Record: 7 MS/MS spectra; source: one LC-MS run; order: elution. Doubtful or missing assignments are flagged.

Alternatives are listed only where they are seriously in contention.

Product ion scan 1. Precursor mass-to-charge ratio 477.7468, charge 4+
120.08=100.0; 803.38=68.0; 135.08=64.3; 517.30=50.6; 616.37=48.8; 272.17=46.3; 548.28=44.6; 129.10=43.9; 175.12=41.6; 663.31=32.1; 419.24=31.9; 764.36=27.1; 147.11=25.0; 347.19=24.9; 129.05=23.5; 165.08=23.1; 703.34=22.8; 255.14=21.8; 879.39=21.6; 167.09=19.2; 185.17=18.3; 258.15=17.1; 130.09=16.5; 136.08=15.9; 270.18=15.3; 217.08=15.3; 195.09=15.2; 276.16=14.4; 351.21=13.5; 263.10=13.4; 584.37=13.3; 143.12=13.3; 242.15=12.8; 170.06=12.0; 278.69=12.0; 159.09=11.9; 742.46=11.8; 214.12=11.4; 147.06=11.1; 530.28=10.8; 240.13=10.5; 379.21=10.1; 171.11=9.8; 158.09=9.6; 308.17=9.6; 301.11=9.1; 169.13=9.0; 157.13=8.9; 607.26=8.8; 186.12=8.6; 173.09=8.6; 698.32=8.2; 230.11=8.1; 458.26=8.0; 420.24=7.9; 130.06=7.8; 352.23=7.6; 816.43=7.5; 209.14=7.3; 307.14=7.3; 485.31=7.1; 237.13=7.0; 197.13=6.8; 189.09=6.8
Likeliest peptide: VNVN(deam)GGAIALGHPVGC(cam)SGAR as its M+1 isotope
Conf.: 30%
Close rivals: VNVNGGAIALGHPVGC(cam)SGAR as its M+2 isotope (prob. 5%); other (prob. 65%)
The extra dalton could be deamidation or an isotope peak.
Assignments (top candidate):
803.38 → y8
175.12 → y1
703.34 → y15-NH3++
214.12 → b2
158.09 → y1-NH3
607.26 → y6
186.12 → a2

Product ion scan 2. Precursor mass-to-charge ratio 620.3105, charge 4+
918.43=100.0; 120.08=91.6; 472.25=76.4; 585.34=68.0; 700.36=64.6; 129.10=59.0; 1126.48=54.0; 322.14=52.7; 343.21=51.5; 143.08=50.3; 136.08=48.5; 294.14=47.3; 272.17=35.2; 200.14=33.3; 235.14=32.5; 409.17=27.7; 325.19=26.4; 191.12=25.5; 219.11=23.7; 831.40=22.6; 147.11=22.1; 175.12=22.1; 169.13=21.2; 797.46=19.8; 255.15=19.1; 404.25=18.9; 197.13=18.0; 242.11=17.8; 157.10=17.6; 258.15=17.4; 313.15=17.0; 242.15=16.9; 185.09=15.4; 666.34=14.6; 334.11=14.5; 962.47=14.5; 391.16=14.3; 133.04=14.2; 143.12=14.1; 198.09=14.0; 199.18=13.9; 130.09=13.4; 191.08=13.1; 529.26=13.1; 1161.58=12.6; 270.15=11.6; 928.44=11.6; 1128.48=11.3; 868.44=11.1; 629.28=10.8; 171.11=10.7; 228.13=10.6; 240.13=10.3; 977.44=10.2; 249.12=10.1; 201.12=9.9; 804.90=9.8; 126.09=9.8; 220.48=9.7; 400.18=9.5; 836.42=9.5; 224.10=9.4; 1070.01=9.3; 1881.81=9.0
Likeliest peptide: AAVPSGASTGAFEAVELRDEDKEK as its M+1 isotope
Conf.: 90%
Molecular formula: C105H169N29O40; Explained intensity: 23%; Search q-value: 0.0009
Assignments:
120.08 → immonium F
129.10 → y1-H2O
143.08 → b2
831.40 → y14-NH3++
147.11 → y1
404.25 → y3
258.15 → y2-H2O
242.15 → b3
666.34 → y11++
962.47 → y17++
130.09 → y1-NH3
1161.58 → y9
1070.01 → y20++

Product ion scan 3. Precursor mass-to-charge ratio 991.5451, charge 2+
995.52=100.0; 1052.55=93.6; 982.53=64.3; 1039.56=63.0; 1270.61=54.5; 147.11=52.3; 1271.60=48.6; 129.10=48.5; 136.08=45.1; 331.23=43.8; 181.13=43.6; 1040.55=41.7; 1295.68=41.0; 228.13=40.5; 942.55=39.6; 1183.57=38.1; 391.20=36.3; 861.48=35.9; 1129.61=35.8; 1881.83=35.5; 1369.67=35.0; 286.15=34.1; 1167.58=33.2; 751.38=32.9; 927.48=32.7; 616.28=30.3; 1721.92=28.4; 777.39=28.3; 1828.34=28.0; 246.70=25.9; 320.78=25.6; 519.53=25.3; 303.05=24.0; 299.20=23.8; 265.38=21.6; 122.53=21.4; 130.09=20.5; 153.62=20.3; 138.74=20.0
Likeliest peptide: ERGAAEIQAIGAGALNQAIK as its M+1 isotope
Conf.: 80%
Close rivals: other (prob. 20%)
Assignments:
982.53 → p-NH3++
1039.56 → b10
147.11 → y1
129.10 → y1-H2O
331.23 → y3
1295.68 → b14
942.55 → y10
286.15 → b2
1721.92 → b18
130.09 → y1-NH3

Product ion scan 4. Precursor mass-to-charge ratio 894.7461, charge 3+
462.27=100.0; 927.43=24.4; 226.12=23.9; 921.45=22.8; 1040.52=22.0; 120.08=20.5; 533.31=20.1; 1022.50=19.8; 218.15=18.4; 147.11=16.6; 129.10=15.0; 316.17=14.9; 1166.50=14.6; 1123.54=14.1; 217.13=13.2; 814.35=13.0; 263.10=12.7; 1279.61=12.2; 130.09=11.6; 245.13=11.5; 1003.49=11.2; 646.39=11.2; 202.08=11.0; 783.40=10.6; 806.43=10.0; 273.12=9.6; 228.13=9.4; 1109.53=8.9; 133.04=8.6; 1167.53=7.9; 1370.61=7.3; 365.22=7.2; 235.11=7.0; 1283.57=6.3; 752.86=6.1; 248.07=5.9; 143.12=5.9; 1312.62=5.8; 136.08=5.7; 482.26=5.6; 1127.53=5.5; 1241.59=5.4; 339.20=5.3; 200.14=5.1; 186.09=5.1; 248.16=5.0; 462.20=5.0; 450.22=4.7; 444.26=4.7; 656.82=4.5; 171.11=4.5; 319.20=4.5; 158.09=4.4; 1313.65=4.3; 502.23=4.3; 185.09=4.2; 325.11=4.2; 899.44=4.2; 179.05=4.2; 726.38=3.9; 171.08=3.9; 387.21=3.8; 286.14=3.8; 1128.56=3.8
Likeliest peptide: FDVNSHNIISNASC(cam)TTN(deam)C(cam)LAPFAK
Conf.: 99%
Molecular formula: C114H176N32O39S2; Explained intensity: 73%; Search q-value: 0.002
Assignments:
462.27 → y4
927.43 → b8
921.45 → y8
1040.52 → b9
120.08 → immonium F
533.31 → y5
1022.50 → y9
218.15 → y2
147.11 → y1
129.10 → y1-H2O
316.17 → int(APF)
1123.54 → y10
217.13 → int(PF-CO)
814.35 → b7
263.10 → b2
130.09 → y1-NH3
245.13 → int(PF)
646.39 → y6
202.08 → int(NS)
806.43 → y7
273.12 → int(SNA)
228.13 → int(NI)
133.04 → immonium C(cam)
1370.61 → y12
365.22 → y3
235.11 → a2
1283.57 → y11
248.07 → int(SC(cam))
1312.62 → b12
1241.59 → b11
200.14 → y2-H2O
186.09 → int(NA)
444.26 → y4-H2O
656.82 → b12++
158.09 → int(NA-CO)
899.44 → a8

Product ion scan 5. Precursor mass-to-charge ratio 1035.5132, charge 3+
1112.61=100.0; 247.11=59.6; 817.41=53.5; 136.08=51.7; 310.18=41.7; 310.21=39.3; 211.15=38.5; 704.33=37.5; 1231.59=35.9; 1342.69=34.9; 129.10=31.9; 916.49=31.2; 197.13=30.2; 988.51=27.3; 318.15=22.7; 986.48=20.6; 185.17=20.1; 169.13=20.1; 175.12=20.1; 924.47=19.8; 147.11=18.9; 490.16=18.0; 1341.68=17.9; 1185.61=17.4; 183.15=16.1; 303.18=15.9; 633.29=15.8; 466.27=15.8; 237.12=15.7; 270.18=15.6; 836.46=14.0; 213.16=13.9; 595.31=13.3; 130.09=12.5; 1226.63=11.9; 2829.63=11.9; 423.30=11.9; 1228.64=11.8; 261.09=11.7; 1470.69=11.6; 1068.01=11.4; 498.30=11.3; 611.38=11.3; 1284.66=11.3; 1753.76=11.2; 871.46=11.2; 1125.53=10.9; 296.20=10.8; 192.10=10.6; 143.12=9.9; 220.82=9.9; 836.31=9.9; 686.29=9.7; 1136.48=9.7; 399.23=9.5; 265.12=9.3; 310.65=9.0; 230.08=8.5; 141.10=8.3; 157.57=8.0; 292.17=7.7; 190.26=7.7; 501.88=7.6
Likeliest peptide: VIGIDLGTTNSC(cam)VAVMEGGDPVVIANSEGAR as its M+3 isotope
Conf.: 90%
Close rivals: VIGIDLGTTN(deam)SC(cam)VAVMEGGDPVVIANSEGAR as its M+2 isotope (prob. 10%)
The extra dalton could be deamidation or an isotope peak.
Molecular formula: C129H217N37O47S2; Explained intensity: 38%; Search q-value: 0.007
Assignments (top candidate):
1112.61 → y11
817.41 → y8
704.33 → y7
1231.59 → b12
1342.69 → y14 iso1
916.49 → y9
185.17 → a2
175.12 → y1
1341.68 → y14
303.18 → y3
633.29 → y6
270.18 → b3
213.16 → b2
1470.69 → y15
498.30 → b5
611.38 → b6
1284.66 → y13
296.20 → int(PVV)
399.23 → int(IGID)

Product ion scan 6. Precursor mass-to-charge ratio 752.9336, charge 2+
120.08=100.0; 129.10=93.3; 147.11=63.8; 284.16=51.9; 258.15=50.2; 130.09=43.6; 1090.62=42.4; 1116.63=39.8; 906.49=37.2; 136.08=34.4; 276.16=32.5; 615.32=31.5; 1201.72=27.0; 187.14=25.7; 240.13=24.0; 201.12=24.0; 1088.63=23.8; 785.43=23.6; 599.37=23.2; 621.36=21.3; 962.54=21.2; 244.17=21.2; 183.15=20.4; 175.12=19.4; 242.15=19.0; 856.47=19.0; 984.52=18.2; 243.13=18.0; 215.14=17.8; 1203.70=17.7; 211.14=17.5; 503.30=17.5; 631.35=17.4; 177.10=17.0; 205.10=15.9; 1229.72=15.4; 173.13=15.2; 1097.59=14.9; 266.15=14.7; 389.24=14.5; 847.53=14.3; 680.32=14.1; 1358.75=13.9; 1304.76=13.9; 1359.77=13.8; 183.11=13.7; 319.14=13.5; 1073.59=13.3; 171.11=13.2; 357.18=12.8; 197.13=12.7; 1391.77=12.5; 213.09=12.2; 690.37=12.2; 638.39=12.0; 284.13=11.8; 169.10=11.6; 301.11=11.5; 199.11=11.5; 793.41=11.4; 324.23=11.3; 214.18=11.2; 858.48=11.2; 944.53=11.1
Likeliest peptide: ISTIQDILPLLEK and a sodium ion in place of a proton (+21.982 Da), position not fixed by the fragments
Conf.: 90%
Assignments:
129.10 → y1-H2O
147.11 → y1
284.16 → b3-H2O
258.15 → y2-H2O
130.09 → y1-NH3
1090.62 → y9
1116.63 → b10
906.49 → b8
276.16 → y2
1201.72 → a11
187.14 → int(TI-CO)
201.12 → b2
1088.63 → a10
599.37 → y5
962.54 → y8
183.15 → int(LP-CO)
242.15 → int(IQ)
243.13 → int(LE)
215.14 → int(TI)
1203.70 → y10
211.14 → int(LP)
1229.72 → b11
173.13 → a2
389.24 → y3
680.32 → b6
1358.75 → b12
1304.76 → y11
183.11 → b2-H2O
1073.59 → y9-NH3
197.13 → int(TI-H2O)
1391.77 → y12
793.41 → b7
324.23 → int(ILP)
944.53 → y8-H2O

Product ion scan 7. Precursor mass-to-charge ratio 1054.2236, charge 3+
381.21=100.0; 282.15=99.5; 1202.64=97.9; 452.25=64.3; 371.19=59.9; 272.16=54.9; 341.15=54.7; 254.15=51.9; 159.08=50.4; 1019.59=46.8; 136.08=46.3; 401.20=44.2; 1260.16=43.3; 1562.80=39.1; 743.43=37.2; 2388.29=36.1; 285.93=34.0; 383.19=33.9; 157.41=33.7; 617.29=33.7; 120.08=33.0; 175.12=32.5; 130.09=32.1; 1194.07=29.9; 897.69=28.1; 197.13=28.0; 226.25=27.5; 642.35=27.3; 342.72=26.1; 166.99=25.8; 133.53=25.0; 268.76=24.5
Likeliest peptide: SALEQLNPENIYIIGGTASISQSIRDELK as its M+1 isotope
Conf.: 25%
Close rivals: SALEQLNPENIYIIGGTASISQ(deam)SIRDELK (prob. 15%); SALEQLN(deam)PENIYIIGGTASISQSIRDELK (prob. 15%); other (prob. 45%)
The extra dalton could be deamidation or an isotope peak.
Assignments (top candidate):
1202.64 → y22++
371.19 → int(LEQ)
272.16 → b3
341.15 → int(NPE)
254.15 → b3-H2O
159.08 → b2
136.08 → immonium Y
401.20 → b4
383.19 → b4-H2O
617.29 → int(PENIY)
130.09 → y1-NH3
642.35 → b6

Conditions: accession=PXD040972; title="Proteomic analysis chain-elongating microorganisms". Conditions of this sample: organism: Clostridium kluyveri-dominated enrichment culture; material: cell pellet; medium: mineral medium. enzyme=trypsin. The measurements used Q Exactive as the mass spectrometer and HCD for fragmentation.